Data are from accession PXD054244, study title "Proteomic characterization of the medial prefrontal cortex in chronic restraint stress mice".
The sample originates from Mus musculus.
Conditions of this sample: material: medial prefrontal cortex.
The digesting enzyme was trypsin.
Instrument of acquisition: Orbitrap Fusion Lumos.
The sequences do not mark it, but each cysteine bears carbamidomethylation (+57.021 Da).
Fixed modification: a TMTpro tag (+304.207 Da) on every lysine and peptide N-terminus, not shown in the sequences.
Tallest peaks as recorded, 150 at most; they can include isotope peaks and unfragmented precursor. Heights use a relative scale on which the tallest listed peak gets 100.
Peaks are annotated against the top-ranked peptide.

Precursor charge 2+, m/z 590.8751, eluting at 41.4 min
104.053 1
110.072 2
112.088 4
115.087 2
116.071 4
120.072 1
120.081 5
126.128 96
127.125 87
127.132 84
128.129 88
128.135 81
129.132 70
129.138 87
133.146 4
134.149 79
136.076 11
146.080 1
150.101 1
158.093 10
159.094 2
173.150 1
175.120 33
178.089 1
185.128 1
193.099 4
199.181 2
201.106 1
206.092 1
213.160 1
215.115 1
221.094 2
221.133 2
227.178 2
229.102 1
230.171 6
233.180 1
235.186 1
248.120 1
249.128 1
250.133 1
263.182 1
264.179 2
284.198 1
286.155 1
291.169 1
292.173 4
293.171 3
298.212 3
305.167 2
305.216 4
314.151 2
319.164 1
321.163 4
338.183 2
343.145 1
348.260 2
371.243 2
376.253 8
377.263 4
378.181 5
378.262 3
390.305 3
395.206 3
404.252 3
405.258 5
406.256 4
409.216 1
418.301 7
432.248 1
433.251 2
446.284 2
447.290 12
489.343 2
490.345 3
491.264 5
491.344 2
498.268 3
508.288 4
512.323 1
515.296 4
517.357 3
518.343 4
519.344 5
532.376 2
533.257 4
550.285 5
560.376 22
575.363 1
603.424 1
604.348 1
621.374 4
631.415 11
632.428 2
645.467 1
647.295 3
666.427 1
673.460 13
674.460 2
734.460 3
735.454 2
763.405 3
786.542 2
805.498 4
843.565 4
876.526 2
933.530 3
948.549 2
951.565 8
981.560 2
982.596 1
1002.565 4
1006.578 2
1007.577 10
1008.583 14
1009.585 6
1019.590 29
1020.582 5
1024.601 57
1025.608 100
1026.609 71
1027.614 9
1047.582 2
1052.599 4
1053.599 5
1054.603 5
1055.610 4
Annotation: [(175.120, "y1"), (338.183, "y2"), (395.206, "y3"), (508.288, "y4"), (621.374, "y5"), (734.460, "y6"), (805.498, "y7"), (376.253, "b1"), (447.290, "b2"), (560.376, "b3"), (673.460, "b4"), (786.542, "b5"), (843.565, "b6"), (158.093, "y1-NH3"), (378.181, "y3-NH3"), (491.264, "y4-NH3"), (604.348, "y5-NH3"), (348.260, "a1"), (532.376, "a3"), (645.467, "a4"), (284.198, "internal-ILG"), (298.212, "internal-AII"), (112.088, "imm R-NH3"), (136.076, "imm Y"), (305.216, "whole tag"), (126.128, "tag reporter"), (127.125, "tag reporter"), (127.132, "tag reporter"), (128.129, "tag reporter"), (128.135, "tag reporter"), (129.132, "tag reporter"), (129.138, "tag reporter"), (133.146, "tag reporter"), (134.149, "tag reporter"), (674.460, "b4 13C")]
Candidates: {"AAIILGYR": "secure"}
Modifications: only the fixed ones; Backbone bonds with an ion: 7 of 7; Observed mass: 1179.736 Da